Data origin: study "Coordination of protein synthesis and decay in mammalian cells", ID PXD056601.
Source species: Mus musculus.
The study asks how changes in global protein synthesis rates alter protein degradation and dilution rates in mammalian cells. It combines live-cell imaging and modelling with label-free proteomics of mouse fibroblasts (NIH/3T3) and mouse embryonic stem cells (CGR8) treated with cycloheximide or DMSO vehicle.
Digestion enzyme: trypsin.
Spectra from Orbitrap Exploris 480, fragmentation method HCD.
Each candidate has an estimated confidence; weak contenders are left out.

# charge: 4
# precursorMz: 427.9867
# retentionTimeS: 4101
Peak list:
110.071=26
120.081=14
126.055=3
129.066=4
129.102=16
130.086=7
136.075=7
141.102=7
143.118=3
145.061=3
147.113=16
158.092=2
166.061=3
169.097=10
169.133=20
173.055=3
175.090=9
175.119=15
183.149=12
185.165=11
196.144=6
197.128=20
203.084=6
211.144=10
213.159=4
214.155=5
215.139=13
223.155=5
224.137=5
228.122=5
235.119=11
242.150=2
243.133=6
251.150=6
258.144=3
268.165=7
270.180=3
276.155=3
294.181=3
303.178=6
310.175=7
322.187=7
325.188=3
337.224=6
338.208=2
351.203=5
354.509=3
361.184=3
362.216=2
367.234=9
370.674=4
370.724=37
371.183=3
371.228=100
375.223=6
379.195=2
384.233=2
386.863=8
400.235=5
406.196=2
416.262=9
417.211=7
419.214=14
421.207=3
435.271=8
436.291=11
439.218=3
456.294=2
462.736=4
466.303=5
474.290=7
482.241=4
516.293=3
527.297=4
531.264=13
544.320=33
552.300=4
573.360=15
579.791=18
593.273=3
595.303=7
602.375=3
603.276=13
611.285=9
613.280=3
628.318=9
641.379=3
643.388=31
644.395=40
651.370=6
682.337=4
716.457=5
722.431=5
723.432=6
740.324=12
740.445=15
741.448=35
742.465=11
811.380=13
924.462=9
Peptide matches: {"QLIVPPHLAHGENGAR": 0.99}
Mods: none
Molecular formula: C75H121N25O21
Calculated mass: 1707.9169 Da
Share of listed intensity explained: 20%
Bonds covered: 9 of 15
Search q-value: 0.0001
Source protein: Peptidyl-prolyl cis-trans isomerase FKBP10 (Fkbp10, Q61576)
Position in protein: 452-467
Protein's organism: Mus musculus
Precursor neutral mass: 1707.918 Da
Interpreted peaks:
ion	m/z
Imm-H	110.071
y11^2+	579.791
y1	175.119
y12^3+	419.214
y10^2+	531.264
y8	811.380
b4-18	436.291
y12^2+	628.318
y9	924.462
y11^3+	386.863
int. HLA	322.187
b3-18	337.224
y3	303.178
b2-18	224.137
a2	214.155
y7^2+	370.674
y9^2+	462.736
y10^3+	354.509
int. PPHLA	516.293
y1-17	158.092
b7-18^2+	384.233
b2	242.150
b3-17	338.208
y8^2+	406.196
Likely co-fragmented peptide: LEEMGFK, 2+, precursor 427.21. Ions: y1 147.113, b2 243.133, y2 294.181, y3 351.203, y4 482.241, y5 611.285, y6 740.324